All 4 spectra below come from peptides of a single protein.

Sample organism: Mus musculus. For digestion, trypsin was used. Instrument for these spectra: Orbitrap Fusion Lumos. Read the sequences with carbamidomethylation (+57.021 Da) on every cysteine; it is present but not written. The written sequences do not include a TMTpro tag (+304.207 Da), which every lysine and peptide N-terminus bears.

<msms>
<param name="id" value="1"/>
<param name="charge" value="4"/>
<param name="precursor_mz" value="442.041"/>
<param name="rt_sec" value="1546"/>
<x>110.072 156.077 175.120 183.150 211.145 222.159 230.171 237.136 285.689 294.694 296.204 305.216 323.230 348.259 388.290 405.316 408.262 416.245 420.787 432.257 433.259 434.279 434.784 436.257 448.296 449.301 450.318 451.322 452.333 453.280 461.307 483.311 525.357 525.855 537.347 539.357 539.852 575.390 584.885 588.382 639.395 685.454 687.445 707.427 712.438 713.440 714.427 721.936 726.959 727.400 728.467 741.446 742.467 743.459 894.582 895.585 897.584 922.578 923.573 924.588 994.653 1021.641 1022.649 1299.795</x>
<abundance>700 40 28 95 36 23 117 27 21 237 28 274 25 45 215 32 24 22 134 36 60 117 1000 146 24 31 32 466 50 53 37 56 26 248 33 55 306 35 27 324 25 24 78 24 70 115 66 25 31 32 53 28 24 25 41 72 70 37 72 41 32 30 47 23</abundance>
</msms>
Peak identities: 110.072 (imm. H), 183.150 (int PI-CO), 211.145 (int PI), 237.136 (int VH), 294.694 (y2²⁺), 305.216 (cleaved tag), 408.262 (a1), 434.784 (b2²⁺), 436.257 (b1), 449.301 (y5²⁺), 451.322 (y1), 483.311 (b3²⁺), 539.852 (b4²⁺), 588.382 (y2), 687.445 (y3), 897.584 (y5)
Proposed peptide: MKPIVHK, 99%

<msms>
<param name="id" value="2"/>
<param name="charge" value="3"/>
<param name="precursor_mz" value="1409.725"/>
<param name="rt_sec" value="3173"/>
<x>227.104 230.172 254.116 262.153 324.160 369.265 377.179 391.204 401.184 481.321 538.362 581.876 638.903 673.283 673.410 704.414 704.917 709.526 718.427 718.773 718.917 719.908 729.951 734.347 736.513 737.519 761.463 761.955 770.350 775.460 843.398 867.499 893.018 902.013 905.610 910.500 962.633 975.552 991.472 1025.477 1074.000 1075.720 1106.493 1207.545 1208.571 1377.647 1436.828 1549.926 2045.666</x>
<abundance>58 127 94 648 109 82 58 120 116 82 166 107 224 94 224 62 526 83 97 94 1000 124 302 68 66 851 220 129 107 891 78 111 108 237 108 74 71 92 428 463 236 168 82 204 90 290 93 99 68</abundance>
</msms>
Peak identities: 227.104 (int PE), 262.153 (y2), 324.160 (int PPE), 369.265 (b1²⁺), 377.179 (y3), 538.362 (b5²⁺), 581.876 (b6²⁺), 638.903 (b7²⁺), 673.283 (int PPESFD), 709.526 (a1), 718.917 (b8²⁺), 734.347 (y6), 737.519 (b1), 775.460 (b9²⁺), 867.499 (b11²⁺), 902.013 (b12-H2O²⁺), 905.610 (b3), 962.633 (b4), 975.552 (b13-H2O²⁺), 991.472 (y9), 1025.477 (y19²⁺), 1074.000 (y20²⁺), 1075.720 (b5), 1106.493 (y10), 1207.545 (y11), 1377.647 (y13), 1436.828 (b8), 1549.926 (b9)
Proposed peptide: KPAGISNCLPSSFLPPPESFDAVTDSGIEEVDSR, 99%

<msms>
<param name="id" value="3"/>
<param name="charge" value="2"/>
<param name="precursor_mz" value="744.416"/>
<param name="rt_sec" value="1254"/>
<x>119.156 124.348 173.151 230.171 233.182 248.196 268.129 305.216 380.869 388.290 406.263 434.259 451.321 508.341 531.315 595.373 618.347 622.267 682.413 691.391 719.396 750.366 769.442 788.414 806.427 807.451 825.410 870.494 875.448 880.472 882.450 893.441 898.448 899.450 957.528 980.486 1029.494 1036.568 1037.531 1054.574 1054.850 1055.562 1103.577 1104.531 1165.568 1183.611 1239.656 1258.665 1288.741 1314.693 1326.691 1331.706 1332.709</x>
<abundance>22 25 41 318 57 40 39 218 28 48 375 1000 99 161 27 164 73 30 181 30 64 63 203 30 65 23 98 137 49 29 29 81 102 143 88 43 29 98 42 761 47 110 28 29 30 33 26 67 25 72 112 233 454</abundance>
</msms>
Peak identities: 305.216 (cleaved tag), 406.263 (a1), 434.259 (b1), 451.321 (y1), 508.341 (y2), 531.315 (b2), 595.373 (y3), 618.347 (b3), 682.413 (y4), 719.396 (b4), 769.442 (y5), 788.414 (b5-H2O), 806.427 (b5), 870.494 (y6), 875.448 (b6-H2O), 893.441 (b6), 957.528 (y7), 980.486 (b7), 1036.568 (y8-H2O), 1037.531 (y8-NH3), 1054.574 (y8)
Proposed peptide: EPSTSSSGK, 99%

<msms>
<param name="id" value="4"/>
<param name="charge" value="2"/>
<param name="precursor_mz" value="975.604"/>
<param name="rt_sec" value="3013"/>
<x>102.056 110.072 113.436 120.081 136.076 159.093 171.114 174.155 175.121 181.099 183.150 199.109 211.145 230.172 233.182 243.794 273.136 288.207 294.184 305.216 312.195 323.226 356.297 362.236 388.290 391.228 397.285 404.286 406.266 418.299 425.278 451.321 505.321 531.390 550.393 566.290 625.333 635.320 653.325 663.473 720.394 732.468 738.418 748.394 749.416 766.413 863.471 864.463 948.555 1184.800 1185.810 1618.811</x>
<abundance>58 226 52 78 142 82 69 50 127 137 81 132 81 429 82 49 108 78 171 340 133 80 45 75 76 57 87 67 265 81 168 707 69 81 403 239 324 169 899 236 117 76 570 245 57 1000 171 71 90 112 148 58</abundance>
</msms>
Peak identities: 171.114 (int PT-CO), 181.099 (int PT-H2O), 183.150 (int IP-CO), 199.109 (int PT), 211.145 (int IP), 294.184 (int IPT-H2O), 305.216 (cleaved tag), 312.195 (int IPT), 406.266 (b1), 425.278 (int IPTI), 451.321 (y1), 550.393 (y2), 566.290 (b2), 625.333 (a3), 635.320 (b3-H2O), 653.325 (b3), 663.473 (y3), 738.418 (a4), 748.394 (b4-H2O), 766.413 (b4), 863.471 (b5), 1184.800 (y8), 1185.810 (y8 iso1)
Proposed peptide: TCSIPIPTIIVK, 99%

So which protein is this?
SH3 and multiple ankyrin repeat domains protein 2 (Shank2, Q80Z38).

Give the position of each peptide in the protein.
TCSIPIPTIIVK (652-663), EPSTSSSGK (664-672), KPAGISNCLPSSFLPPPESFDAVTDSGIEEVDSR (1089-1122), MKPIVHK (1177-1183).

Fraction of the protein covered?
Coverage 4% (62/1476 residues).